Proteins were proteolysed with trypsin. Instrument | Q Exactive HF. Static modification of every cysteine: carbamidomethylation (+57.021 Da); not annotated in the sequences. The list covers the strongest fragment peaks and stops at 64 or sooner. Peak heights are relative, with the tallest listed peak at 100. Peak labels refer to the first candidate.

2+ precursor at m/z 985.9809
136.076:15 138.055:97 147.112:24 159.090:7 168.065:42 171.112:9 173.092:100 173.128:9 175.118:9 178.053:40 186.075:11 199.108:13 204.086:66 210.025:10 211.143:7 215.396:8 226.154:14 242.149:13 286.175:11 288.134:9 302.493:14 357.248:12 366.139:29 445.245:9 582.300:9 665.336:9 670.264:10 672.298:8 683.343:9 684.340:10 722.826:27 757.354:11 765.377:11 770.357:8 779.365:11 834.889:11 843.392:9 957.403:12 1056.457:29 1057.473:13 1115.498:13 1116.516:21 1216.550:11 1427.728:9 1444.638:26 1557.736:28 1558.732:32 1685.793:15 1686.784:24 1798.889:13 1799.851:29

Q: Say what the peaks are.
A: Imm-Y (136.076); a2 (171.112); y2 (173.092); b2 (199.108); y3 (286.175); b4 (445.245); int. PFVTH (582.300); b6-H2O (665.336); b6 (683.343); b14++ (722.826); b15-H2O++ (770.357); b15++ (779.365); b16-NH3++ (834.889); b16++ (843.392); b10 (1115.498); y11-H2O (1116.516); b11 (1216.550); b14 (1444.638); b15 (1557.736); b15 M+1 (1558.732); b16 (1685.793); b16 M+1 (1686.784); b17 (1798.889)

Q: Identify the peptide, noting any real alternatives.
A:
1) TPFVTHPGYDTGNGIQLPG (98%)

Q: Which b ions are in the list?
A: b2, b4, b6, b10, b11, b14, b15, b16 and b17.

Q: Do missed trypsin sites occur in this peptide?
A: None.

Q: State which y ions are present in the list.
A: y2 and y3.

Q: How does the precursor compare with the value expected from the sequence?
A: Computed m/z 985.9840, giving -3.1 ppm error.